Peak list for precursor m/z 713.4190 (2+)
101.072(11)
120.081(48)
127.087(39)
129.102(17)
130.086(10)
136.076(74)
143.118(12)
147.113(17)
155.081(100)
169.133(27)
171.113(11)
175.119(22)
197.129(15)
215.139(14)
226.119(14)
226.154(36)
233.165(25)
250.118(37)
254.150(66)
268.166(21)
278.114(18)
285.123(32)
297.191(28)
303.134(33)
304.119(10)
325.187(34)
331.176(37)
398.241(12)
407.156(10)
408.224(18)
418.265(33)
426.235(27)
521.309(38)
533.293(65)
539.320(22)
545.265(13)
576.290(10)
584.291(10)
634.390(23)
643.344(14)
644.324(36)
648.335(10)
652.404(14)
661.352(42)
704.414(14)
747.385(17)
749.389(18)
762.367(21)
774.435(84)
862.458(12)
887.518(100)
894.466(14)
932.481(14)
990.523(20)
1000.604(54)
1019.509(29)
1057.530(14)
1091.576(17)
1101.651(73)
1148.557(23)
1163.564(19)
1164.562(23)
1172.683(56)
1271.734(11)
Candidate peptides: {"GPVATLLIQN[Deamidated]GTLK": "high, 99%"}
Modified residues: deamidation on N10 | Theoretical neutral mass: 1424.8239 Da | Precursor mass error: -0.3 ppm | Explained intensity: 64% | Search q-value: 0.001
Fragment matches:
| m/z | ion |
|---|---|
| 101.072 | Imm-Q |
| 127.087 | a2 |
| 129.102 | y1-H2O |
| 130.086 | y1-NH3 |
| 143.118 | VA-CO internal |
| 147.113 | y1 |
| 155.081 | b2 |
| 169.133 | PV-CO internal |
| 171.113 | VA internal |
| 197.129 | PV internal |
| 215.139 | TL internal |
| 226.154 | a3 |
| 254.150 | b3 |
| 268.166 | PVA internal |
| 297.191 | a4 |
| 325.187 | b4 |
| 398.241 | a5 |
| 408.224 | b5-H2O |
| 418.265 | y4 |
| 426.235 | b5 |
| 521.309 | b6-H2O |
| 533.293 | y5 |
| 539.320 | b6 |
| 634.390 | b7-H2O |
| 643.344 | y6-H2O |
| 644.324 | y6-NH3 |
| 652.404 | b7 |
| 661.352 | y6 |
| 704.414 | prec-H2O^2 |
| 774.435 | y7 |
| 887.518 | y8 |
| 1000.604 | y9 |
| 1101.651 | y10 |
| 1172.683 | y11 |

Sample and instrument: Digested with trypsin. The measurements used Q Exactive as the mass spectrometer and HCD for fragmentation.